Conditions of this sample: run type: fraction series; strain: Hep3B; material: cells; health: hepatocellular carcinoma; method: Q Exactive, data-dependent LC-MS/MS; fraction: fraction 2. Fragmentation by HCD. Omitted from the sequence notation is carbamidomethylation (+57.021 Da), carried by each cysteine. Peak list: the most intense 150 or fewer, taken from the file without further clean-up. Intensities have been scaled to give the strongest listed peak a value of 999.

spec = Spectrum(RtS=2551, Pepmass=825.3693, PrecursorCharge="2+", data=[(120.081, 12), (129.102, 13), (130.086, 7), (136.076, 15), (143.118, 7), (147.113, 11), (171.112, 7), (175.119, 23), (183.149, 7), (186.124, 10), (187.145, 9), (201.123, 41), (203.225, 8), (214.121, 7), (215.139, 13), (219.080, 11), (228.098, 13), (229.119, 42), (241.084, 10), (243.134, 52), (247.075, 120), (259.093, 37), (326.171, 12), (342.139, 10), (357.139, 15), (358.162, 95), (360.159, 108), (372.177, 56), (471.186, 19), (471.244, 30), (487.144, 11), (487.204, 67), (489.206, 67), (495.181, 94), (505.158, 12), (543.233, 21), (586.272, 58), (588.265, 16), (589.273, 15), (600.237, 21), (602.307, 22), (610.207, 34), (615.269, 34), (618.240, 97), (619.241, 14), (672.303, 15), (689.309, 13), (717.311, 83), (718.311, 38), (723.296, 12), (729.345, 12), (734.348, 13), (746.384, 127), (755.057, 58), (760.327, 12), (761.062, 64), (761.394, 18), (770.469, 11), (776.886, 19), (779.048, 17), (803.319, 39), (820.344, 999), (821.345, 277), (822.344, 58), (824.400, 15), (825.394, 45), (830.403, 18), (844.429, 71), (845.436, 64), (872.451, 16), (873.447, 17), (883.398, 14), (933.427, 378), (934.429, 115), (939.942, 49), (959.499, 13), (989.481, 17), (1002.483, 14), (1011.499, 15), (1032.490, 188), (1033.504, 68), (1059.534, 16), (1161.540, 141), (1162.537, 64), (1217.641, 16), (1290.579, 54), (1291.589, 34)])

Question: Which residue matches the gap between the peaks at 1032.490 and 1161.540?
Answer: The gap amounts to 129.050; the matching residue is glutamate (E) at residue mass 129.043.

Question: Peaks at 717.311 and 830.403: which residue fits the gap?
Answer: gap=113.092; residue=leucine or isoleucine (L/I); residue mass=113.084

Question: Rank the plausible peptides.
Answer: MDLEEVIPLDCCR 99%

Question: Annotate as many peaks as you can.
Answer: [(175.119, "y1"), (201.123, "internal DL-CO"), (215.139, "internal LE-CO"), (219.080, "a2"), (229.119, "internal DL"), (241.084, "internal EE-H2O"), (243.134, "internal LE"), (247.075, "b2"), (259.093, "internal EE"), (326.171, "internal PLD"), (358.162, "internal DLE"), (360.159, "b3"), (372.177, "internal LEE"), (471.186, "b4-H2O"), (471.244, "internal LEEV"), (487.204, "internal DLEE"), (489.206, "b4"), (495.181, "y3"), (600.237, "b5-H2O"), (610.207, "y4"), (618.240, "b5"), (619.241, "b5 iso1"), (717.311, "b6"), (718.311, "b6 iso1"), (723.296, "y5"), (803.319, "y6-NH3"), (820.344, "y6"), (821.345, "y6 iso1"), (822.344, "y6 iso2"), (830.403, "b7"), (933.427, "y7"), (934.429, "y7 iso1"), (1032.490, "y8"), (1161.540, "y9"), (1162.537, "y9 iso1"), (1290.579, "y10"), (1291.589, "y10 iso1")]

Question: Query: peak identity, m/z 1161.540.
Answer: m/z 1161.540 is identified as y9, representing the last 9 residues (EVIPLDCCR), charge 1+.